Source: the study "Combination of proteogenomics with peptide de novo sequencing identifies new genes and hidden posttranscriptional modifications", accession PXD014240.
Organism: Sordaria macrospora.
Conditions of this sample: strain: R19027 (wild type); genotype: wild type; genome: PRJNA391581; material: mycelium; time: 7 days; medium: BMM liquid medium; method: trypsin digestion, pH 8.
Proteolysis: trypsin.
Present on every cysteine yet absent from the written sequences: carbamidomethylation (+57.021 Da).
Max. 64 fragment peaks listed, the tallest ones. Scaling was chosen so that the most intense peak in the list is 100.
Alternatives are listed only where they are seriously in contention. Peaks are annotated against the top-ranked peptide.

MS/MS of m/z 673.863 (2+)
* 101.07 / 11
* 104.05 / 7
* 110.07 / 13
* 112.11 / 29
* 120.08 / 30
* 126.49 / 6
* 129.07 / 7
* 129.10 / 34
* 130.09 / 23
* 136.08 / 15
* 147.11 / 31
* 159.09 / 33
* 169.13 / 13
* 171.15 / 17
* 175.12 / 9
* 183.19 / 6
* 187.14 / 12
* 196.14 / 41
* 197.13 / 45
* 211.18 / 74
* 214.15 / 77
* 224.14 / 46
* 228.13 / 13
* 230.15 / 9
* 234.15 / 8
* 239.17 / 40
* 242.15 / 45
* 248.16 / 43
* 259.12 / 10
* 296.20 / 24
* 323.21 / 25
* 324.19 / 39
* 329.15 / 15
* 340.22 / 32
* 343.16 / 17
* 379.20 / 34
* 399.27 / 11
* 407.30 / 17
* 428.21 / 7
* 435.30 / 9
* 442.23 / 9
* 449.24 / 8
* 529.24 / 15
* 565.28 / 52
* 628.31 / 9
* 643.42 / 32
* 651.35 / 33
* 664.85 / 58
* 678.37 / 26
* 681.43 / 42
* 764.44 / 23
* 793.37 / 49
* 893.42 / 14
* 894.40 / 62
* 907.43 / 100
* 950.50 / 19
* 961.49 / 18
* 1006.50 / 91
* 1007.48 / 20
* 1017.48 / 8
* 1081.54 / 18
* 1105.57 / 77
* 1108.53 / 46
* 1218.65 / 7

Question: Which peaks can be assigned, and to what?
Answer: y1 147.11, y2 248.16, y3 379.20, y4 565.28, y5 678.37, y7 907.43, y8 1006.50, y9 1105.57, y10 1218.65, b2 242.15, y1-H2O 129.10, y1-NH3 130.09, y2-H2O 230.15, b2-H2O 224.14, b3-H2O 323.21, b3-NH3 324.19, b6-H2O 651.35, b7-H2O 764.44, b8-H2O 950.50, b9-H2O 1081.54, a1 101.07, a2 214.15, precursor-H2O^2 664.85, int(VND) 329.15, int(NDI) 343.16, int(VVND) 428.21, int(VNDI) 442.23, int(NDIW) 529.24, immonium M 104.05, immonium W 159.09

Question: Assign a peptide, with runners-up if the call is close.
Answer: QLVVNDIWMTK
Probability correct: 99%
Alternative assignments: nothing close

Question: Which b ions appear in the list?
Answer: b2.

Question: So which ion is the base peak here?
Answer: At m/z 907.43: y7, corresponding to the last 7 residues (NDIWMTK), charge 1+.

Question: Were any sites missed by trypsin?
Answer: Missed cleavages: none.